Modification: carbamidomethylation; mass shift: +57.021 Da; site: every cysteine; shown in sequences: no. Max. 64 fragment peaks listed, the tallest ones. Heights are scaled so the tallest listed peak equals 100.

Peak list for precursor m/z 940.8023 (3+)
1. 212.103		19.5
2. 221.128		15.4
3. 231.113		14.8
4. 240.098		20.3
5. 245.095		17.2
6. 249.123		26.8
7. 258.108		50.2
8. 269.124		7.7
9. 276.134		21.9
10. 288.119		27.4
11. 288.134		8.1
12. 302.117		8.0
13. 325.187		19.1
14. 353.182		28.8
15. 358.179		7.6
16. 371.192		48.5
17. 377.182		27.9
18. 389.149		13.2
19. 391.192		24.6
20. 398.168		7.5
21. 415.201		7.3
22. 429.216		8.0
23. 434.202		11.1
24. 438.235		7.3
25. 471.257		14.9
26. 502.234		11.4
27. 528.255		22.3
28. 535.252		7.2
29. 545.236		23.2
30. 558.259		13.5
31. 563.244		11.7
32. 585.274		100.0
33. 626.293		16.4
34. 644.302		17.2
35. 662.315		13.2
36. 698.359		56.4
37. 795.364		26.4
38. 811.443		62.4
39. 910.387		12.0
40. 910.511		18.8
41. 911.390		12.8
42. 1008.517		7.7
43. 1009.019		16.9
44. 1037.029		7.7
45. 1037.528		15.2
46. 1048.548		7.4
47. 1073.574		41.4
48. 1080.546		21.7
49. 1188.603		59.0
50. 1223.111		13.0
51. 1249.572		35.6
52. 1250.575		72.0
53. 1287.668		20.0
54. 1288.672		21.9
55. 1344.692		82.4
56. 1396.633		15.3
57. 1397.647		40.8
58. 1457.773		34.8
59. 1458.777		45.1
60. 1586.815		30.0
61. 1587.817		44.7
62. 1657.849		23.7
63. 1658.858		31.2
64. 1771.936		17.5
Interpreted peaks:
391.192 y3 +SER
528.255 y4 +H
585.274 y5 +G
698.359 y6 +I
811.443 y7 +I
910.511 y8 +V
1073.574 y9 +Y
1188.603 y10 +D
1287.668 y11 +V
1344.692 y12 +G
1457.773 y13 +L
1586.815 y14 +E
1657.849 y15 +A
276.134 b3 +GAF
377.182 b4 +T
434.202 b5 +G
563.244 b6 +E
662.315 b7 +V
545.236 b6-18
644.302 b7-18
535.252 a6
221.128 internal-FT-28
231.113 internal-FT-18
245.095 internal-PM[+15.9949]
249.123 internal-FT
288.119 internal-TGE
302.117 internal-GPM[+15.9949]
358.179 internal-PM[+15.9949]L
371.192 internal-AELG
389.149 internal-SGPM[+15.9949]
415.201 internal-GPM[+15.9949]L
429.216 internal-PM[+15.9949]LA
558.259 internal-PM[+15.9949]LAE
1288.672 y11+i
1458.777 y13+i
1587.817 y14+i
1658.858 y15+i
Potential peptides:
1. GAFTGEVSGPM[+15.9949]LAELGVDYVIIGHSER	firm, 99%
Modifications: oxidation on M11 | Calculated monoisotopic mass: 2819.3800 Da | Intensity explained: 67% | Protein: Triosephosphate isomerase (tpiA, A3DBQ1) | Protein positions: 72-98 | Observed mass: 2819.385 Da | Residues whose order the peaks leave open: G1-F3, S8-L12, S25-R27

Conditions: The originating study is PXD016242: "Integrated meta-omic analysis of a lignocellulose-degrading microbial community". The sample: organism: SEM1b microbial consortium (Ruminiclostridium thermocellum, Coprothermobacter proteolyticus, Methanothermobacter thermautotrophicus and others); material: cells from culture; medium: spruce cellulose medium; time: 13 h. For digestion, trypsin was used. Note that the data were acquired on Q Exactive with HCD fragmentation.